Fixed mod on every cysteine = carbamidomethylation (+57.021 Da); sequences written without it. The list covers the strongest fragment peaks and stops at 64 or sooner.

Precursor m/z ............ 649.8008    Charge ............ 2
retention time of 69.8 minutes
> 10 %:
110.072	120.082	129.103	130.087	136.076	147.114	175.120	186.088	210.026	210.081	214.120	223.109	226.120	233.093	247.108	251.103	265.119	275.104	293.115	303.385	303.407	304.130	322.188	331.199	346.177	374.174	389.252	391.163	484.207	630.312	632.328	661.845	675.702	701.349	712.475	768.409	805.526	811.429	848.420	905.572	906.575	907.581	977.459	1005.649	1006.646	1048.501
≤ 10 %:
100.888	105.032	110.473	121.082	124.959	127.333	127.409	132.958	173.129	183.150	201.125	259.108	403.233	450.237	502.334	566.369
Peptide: YSAEFAPQEEK, 99%
Modified residues: none | Calculated monoisotopic mass: 1297.5826 Da | Share of listed intensity explained: 36% | Bond coverage: 6 of 10 | Protein match: RE02040p (TwdlY, Q8IR10) | Protein positions: 126-136 | Residues the ladder does not order: Y1-S2, P7-E10
Assigned peaks: imm(Y) at 136.076; y5 at 630.312; y1-H2O at 129.103; b2-H2O at 233.093; y7 at 848.420; imm(F) at 120.082; y8 at 977.459; y9 at 1048.501; y1 at 147.114; b3-H2O at 304.130; y6 at 701.349; a2 at 223.109; y1-NH3 at 130.087; b2 at 251.103; PQEE internal at 484.207

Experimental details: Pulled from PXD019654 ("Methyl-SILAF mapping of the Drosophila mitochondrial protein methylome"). The specimen is from Drosophila melanogaster. Proteolytic enzyme: trypsin. Ion dissociation was performed by HCD.